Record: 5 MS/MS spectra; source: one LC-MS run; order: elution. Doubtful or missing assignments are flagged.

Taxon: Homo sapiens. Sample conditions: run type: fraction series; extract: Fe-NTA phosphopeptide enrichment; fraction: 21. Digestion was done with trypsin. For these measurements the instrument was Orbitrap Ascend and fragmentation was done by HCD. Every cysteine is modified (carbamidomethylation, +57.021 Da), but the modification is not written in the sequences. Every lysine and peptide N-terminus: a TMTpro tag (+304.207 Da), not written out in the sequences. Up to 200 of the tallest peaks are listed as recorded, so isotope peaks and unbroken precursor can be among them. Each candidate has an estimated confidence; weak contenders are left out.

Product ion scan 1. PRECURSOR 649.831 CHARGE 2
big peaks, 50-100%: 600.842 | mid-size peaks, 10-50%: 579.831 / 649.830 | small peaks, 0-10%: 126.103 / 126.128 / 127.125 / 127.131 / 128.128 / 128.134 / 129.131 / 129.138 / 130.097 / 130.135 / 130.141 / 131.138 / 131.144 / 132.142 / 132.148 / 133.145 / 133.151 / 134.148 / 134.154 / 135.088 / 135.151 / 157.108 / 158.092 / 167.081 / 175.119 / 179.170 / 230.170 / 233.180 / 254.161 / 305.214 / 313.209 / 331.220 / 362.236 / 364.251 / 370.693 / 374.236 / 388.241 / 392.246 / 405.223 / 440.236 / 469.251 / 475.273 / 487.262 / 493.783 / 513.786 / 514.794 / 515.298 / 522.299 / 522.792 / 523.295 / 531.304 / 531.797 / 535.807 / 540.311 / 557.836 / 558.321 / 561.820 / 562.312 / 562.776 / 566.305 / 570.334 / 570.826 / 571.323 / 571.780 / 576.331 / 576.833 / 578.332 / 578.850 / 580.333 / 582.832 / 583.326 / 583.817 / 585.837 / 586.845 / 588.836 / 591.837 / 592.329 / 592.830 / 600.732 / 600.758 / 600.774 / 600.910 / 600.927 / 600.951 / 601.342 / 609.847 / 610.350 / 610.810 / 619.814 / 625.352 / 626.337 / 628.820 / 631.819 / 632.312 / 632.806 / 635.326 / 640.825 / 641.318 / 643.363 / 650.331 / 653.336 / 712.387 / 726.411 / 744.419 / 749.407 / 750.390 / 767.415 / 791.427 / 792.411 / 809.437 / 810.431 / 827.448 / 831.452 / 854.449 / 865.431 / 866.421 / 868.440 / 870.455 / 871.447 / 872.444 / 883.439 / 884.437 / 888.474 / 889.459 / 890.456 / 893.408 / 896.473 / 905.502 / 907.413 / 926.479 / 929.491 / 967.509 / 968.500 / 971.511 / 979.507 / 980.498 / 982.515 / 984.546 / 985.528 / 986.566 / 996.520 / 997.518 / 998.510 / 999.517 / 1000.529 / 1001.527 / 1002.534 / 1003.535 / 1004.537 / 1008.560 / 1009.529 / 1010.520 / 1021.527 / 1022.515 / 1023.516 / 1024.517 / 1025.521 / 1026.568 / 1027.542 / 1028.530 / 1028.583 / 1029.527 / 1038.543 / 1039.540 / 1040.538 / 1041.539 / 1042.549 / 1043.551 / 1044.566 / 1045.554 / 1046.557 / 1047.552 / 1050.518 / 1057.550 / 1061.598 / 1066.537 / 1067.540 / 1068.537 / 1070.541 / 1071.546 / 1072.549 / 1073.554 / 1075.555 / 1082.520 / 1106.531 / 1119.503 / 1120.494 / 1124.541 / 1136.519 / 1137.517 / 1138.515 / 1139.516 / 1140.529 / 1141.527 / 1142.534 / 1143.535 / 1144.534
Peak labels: y1 175.119 | y2 331.220 | y3 388.241 | y4 475.273 | y6 643.363 | y8 907.413 | b1 392.246 | b8 1124.541 | b8++ 562.776 | y1-H2O 157.108 | y1-NH3 158.092 | y2-H2O 313.209 | y6-H2O 625.352 | y6-NH3 626.337 | y7-H3PO4 712.387 | y8-H3PO4 809.437 | y8-H3PO4++ 405.223 | b3-H3PO4 558.321 | b5-H3PO4 726.411 | b6-H2O 893.408 | b7-H3PO4 870.455 | b8-H3PO4 1026.568 | b8-H2O 1106.531 | b8-H3PO4++ 513.786 | a1 364.251 | prec-H3PO4++ 600.842 | prec-H2O++ 640.825 | prec-NH3++ 641.318 | prec++ 649.830 | internal PASGR 469.251 | whole tag 305.214 | tag reporter 126.128 | tag reporter 127.125 | tag reporter 127.131 | tag reporter 128.128 | tag reporter 128.134 | tag reporter 129.131 | tag reporter 129.138 | tag reporter 130.135 | tag reporter 130.141 | tag reporter 131.138 | tag reporter 131.144 | tag reporter 132.142 | tag reporter 132.148 | tag reporter 133.145 | tag reporter 133.151 | tag reporter 134.148 | tag reporter 134.154 | tag reporter 135.151 | prec++ 13C 650.331
Proposed sequence: SPS[+79.9663]PASGRR
P(correct): 75%
Alternative assignments: SPS[+79.9663]PQSRR [10%]
More than one peptide fits the precursor and some of the fragments.
Precursor neutral mass: 1297.647 Da

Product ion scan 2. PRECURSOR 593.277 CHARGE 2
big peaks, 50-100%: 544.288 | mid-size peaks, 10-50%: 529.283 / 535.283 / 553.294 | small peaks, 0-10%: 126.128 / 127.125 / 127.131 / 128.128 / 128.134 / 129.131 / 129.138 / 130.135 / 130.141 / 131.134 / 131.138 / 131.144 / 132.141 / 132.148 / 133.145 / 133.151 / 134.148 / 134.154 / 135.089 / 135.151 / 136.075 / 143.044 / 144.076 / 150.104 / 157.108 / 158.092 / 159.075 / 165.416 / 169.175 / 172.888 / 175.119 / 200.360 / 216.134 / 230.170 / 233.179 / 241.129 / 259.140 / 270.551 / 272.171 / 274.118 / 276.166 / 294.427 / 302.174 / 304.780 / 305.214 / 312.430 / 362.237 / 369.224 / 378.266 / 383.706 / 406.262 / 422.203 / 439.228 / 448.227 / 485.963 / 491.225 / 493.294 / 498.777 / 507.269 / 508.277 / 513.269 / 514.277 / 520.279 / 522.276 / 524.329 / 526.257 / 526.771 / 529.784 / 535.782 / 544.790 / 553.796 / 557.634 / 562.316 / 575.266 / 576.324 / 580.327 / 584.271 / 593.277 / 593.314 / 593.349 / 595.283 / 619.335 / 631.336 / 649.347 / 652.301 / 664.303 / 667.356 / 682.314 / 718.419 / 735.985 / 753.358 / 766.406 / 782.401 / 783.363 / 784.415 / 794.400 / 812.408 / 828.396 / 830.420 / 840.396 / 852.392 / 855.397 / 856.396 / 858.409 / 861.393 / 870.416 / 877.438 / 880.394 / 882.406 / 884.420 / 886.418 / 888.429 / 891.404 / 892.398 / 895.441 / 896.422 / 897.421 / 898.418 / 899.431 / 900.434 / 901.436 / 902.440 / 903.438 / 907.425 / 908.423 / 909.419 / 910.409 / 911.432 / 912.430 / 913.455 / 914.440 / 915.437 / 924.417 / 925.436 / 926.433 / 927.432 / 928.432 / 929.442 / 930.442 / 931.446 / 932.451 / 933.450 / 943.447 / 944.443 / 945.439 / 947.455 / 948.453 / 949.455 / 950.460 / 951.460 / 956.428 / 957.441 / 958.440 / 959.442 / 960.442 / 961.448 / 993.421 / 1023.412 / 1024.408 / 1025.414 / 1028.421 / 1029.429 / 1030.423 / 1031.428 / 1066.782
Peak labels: y1 175.119 | y2 276.166 | y3 439.228 | y4 526.257 | b1 406.262 | y1-H2O 157.108 | y1-NH3 158.092 | y2-NH3 259.140 | y3-NH3 422.203 | y5-H2O 595.283 | y6-H3PO4 682.314 | b3-H3PO4 562.316 | b4-H3PO4 649.347 | b5-H3PO4 812.408 | b6-H3PO4 913.455 | b6-H2O 993.421 | a1 378.266 | prec-H3PO4++ 544.288 | prec-H2O++ 584.271 | prec++ 593.277 | imm. Y 136.075 | whole tag 305.214 | tag reporter 126.128 | tag reporter 127.125 | tag reporter 127.131 | tag reporter 128.128 | tag reporter 128.134 | tag reporter 129.131 | tag reporter 129.138 | tag reporter 130.135 | tag reporter 130.141 | tag reporter 131.134 | tag reporter 131.138 | tag reporter 131.144 | tag reporter 132.141 | tag reporter 132.148 | tag reporter 133.145 | tag reporter 133.151 | tag reporter 134.148 | tag reporter 134.154 | tag reporter 135.151 | prec-H3PO4++ 13C 544.790
Proposed sequence: TS[+79.9663]SSYTR
P(correct): 45%
Alternative assignments: TSS[+79.9663]SYTR [45%]
These differ only in where the modification sits.
Source protein: Protein phosphatase 1 regulatory subunit 12A (PPP1R12A, O14974); Precursor neutral mass: 1184.539 Da

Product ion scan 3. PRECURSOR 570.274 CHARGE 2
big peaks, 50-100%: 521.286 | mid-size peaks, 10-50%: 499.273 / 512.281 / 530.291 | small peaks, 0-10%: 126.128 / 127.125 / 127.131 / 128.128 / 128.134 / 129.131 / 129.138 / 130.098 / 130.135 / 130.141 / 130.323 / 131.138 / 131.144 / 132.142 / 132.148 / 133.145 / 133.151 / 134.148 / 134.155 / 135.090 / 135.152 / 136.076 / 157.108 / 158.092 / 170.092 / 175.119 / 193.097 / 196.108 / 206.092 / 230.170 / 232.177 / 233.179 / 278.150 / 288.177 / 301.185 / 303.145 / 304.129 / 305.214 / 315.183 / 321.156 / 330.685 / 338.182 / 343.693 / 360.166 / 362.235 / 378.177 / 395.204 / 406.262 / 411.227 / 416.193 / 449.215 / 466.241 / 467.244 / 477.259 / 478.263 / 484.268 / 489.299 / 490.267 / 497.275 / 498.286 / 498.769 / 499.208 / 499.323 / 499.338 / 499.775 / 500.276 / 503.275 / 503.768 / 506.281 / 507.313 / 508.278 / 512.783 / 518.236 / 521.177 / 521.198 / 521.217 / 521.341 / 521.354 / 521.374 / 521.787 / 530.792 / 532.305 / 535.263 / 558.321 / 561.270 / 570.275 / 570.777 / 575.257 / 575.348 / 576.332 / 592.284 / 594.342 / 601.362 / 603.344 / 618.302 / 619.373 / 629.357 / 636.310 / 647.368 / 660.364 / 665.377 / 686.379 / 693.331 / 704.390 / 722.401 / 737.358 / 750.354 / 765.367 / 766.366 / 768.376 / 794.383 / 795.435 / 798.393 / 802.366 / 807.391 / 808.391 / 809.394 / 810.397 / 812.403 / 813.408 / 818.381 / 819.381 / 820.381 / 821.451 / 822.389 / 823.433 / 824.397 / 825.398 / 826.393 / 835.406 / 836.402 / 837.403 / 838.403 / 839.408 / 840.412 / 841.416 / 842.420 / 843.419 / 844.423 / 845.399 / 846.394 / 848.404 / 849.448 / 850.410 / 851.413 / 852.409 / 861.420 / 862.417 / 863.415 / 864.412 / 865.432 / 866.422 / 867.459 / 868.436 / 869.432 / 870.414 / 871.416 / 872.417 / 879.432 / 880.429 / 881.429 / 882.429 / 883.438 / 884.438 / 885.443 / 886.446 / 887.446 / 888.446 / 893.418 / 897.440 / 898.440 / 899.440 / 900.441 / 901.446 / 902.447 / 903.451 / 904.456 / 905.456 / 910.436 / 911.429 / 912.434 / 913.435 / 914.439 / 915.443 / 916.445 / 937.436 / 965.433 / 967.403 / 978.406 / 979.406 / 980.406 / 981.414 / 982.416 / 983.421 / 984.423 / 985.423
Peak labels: y1 175.119 | y2 338.182 | y3 395.204 | y4 466.241 | b1 406.262 | b2 507.313 | b5 802.366 | b6 965.433 | y1-H2O 157.108 | y1-NH3 158.092 | y2-NH3 321.156 | y3-NH3 378.177 | y4-NH3 449.215 | y5-H3PO4 535.263 | y6-H3PO4 636.310 | b2-H2O 489.299 | b3-H3PO4 576.332 | b4-H3PO4 647.368 | b5-H3PO4 704.390 | b6-H3PO4 867.459 | a6 937.436 | prec-H3PO4++ 521.286 | prec-H2O++ 561.270 | prec++ 570.275 | imm. Y 136.076 | whole tag 305.214 | tag reporter 126.128 | tag reporter 127.125 | tag reporter 127.131 | tag reporter 128.128 | tag reporter 128.134 | tag reporter 129.131 | tag reporter 129.138 | tag reporter 130.135 | tag reporter 130.141 | tag reporter 131.138 | tag reporter 131.144 | tag reporter 132.142 | tag reporter 132.148 | tag reporter 133.145 | tag reporter 133.151 | tag reporter 134.148 | tag reporter 134.155 | tag reporter 135.152 | y4 13C 467.244 | prec++ 13C 570.777
Proposed sequence: TTS[+79.9663]AGYR
P(correct): 65%
Alternative assignments: TT[+79.9663]SAGYR [35%]
These differ only in where the modification sits.
Source protein: Ciliary microtubule inner protein 5 (CIMIP5, Q96LR7); Precursor neutral mass: 1138.533 Da

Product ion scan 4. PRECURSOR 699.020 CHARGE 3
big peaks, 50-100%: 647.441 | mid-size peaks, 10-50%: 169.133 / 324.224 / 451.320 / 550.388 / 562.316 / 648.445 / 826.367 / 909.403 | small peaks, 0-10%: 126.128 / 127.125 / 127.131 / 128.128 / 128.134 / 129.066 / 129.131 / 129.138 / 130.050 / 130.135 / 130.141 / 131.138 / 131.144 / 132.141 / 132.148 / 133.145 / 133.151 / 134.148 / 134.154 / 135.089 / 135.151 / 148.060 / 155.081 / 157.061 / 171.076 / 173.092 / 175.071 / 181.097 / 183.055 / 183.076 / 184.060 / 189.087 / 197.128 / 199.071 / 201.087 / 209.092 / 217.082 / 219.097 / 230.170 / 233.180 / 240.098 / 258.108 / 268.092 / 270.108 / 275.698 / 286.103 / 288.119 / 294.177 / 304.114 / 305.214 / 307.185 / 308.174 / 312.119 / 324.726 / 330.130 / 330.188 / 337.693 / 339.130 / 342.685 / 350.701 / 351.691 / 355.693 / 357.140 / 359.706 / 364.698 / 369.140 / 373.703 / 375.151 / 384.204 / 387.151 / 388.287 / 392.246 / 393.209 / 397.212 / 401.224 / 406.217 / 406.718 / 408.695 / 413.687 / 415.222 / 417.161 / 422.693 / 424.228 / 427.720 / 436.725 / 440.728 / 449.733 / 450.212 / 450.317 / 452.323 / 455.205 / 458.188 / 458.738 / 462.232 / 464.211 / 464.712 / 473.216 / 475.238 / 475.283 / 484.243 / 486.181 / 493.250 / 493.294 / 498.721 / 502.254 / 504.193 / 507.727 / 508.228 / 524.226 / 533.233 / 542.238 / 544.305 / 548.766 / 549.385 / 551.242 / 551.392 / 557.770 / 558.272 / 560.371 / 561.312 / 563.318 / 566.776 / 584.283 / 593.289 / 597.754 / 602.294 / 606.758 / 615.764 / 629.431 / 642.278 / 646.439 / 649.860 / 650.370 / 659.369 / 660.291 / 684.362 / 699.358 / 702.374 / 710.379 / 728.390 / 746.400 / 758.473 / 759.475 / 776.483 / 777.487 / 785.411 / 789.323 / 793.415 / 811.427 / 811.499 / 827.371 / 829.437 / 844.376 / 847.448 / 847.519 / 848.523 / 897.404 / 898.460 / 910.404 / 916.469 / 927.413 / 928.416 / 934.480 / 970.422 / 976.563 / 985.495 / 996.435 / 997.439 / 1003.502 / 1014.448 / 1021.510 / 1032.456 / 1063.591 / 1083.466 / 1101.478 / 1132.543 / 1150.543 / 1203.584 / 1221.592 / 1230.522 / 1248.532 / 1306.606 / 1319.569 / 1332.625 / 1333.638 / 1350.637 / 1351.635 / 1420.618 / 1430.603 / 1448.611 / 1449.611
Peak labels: y1 451.320 | y2 550.388 | y2++ 275.698 | y3 647.441 | y3++ 324.224 | y4 776.483 | y5 847.519 | y6 976.563 | y7 1063.591 | b1 392.246 | b2 493.294 | b3 660.291 | b5 844.376 | b7 1032.456 | b9 1248.532 | b10 1319.569 | b11 1448.611 | y3-H2O 629.431 | y4-H2O 758.473 | b2-H2O 475.283 | b3-H3PO4 562.316 | b3-H2O 642.278 | b4-H3PO4 659.369 | b5-H3PO4 746.400 | b5-H2O 826.367 | b6-H3PO4 847.448 | b6-H2O 927.413 | b7-H3PO4 934.480 | b7-H2O 1014.448 | b8-H3PO4 1021.510 | b8-H2O 1101.478 | b9-H2O 1230.522 | b10-H3PO4 1221.592 | b11-H3PO4 1350.637 | b11-H2O 1430.603 | a11 1420.618 | internal SS-H2O 157.061 | internal PV-CO 169.133 | internal ST-H2O 171.076 | internal EA-CO 173.092 | internal SS 175.071 | internal EA-H2O 183.076 | internal ST 189.087 | internal PV 197.128 | internal SE-H2O 199.071 | internal EA 201.087 | internal SE 217.082 | internal SEA-H2O 270.108 | internal SSE-H2O 286.103 | internal SEA 288.119 | internal SSE 304.114 | internal EAE-H2O 312.119 | internal EAE 330.130 | internal SSEA 375.151 | internal SEAE 417.161 | whole tag 305.214 | tag reporter 126.128 | tag reporter 127.125 | tag reporter 127.131 | tag reporter 128.128 | tag reporter 128.134 | tag reporter 129.131 | tag reporter 129.138 | tag reporter 130.135 | tag reporter 130.141 | tag reporter 131.138 | tag reporter 131.144 | tag reporter 132.141 | tag reporter 132.148 | tag reporter 133.145 | tag reporter 133.151 | tag reporter 134.148 | tag reporter 134.154 | tag reporter 135.151 | y3++ 13C 324.726 | y1 13C 452.323 | y2 13C 551.392 | b3-H3PO4 13C 563.318 | y3 13C 648.445 | y4-H2O 13C 759.475 | y4 13C 777.487 | b5-H2O 13C 827.371 | y5 13C 848.523 | b6-H2O 13C 928.416 | b11-H3PO4 13C 1351.635 | b11 13C 1449.611
Proposed sequence: STS[+79.9663]PSTSSEAEPVK
P(correct): 98%
Modifications: phosphorylation on S3; Calculated mass: 2094.0379 Da; Intensity explained: 70%; Source protein: Isoform 2 of Serine/threonine-protein kinase MRCK alpha (CDC42BPA, Q5VT25-2); Precursor neutral mass: 2094.038 Da; Residues the ladder does not order: P4-S5, T6-S7

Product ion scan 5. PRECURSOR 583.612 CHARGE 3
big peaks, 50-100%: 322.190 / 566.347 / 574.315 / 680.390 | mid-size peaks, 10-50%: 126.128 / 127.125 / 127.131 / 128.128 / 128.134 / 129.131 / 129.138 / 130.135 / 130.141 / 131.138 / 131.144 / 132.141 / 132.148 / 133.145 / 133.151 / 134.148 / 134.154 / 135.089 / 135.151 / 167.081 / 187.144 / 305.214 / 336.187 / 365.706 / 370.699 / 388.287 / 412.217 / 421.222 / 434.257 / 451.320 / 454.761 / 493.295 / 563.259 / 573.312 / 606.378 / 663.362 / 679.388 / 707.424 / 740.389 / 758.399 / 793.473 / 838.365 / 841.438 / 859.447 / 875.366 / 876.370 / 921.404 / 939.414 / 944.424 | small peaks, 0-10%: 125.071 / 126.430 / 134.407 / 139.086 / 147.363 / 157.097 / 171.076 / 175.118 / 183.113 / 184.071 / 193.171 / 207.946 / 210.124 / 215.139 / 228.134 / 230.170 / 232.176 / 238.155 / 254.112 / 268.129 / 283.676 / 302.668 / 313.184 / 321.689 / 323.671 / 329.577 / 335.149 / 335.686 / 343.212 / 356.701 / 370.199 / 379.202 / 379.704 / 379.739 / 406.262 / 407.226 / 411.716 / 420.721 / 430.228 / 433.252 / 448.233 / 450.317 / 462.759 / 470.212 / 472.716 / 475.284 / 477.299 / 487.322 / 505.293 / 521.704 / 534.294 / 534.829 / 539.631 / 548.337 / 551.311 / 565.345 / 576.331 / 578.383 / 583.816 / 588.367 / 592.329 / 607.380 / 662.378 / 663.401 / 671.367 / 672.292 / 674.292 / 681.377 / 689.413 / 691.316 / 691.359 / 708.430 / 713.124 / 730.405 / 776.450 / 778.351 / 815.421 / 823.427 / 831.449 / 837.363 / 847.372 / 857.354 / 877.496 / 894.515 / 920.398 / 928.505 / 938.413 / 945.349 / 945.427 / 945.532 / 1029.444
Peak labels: y1 175.118 | y2 335.149 | y3 448.233 | y4 563.259 | y5 691.316 | y6 778.351 | y7 945.349 | y8++ 521.704 | y11++ 672.292 | b1 406.262 | b2 493.295 | b3 606.378 | b4 707.424 | y5-NH3 674.292 | y7-H3PO4 847.372 | y8-H3PO4 944.424 | y8-H3PO4++ 472.716 | b2-H2O 475.284 | b3-H2O 588.367 | b4-H2O 689.413 | a3 578.383 | whole tag 305.214 | tag reporter 126.128 | tag reporter 127.125 | tag reporter 127.131 | tag reporter 128.128 | tag reporter 128.134 | tag reporter 129.131 | tag reporter 129.138 | tag reporter 130.135 | tag reporter 130.141 | tag reporter 131.138 | tag reporter 131.144 | tag reporter 132.141 | tag reporter 132.148 | tag reporter 133.145 | tag reporter 133.151 | tag reporter 134.148 | tag reporter 134.154 | tag reporter 135.151 | b3 13C 607.380 | b4 13C 708.430 | y8-H3PO4 13C 945.427
Proposed sequence: TSITPS[+79.9663]SQDICR
P(correct): 95%
Modifications: phosphorylation on S6; Calculated mass: 1747.8137 Da; Intensity explained: 32%; Source protein: E3 ubiquitin-protein ligase MARCHF8 (MARCHF8, Q5T0T0); Precursor neutral mass: 1747.814 Da; Residues the ladder does not order: none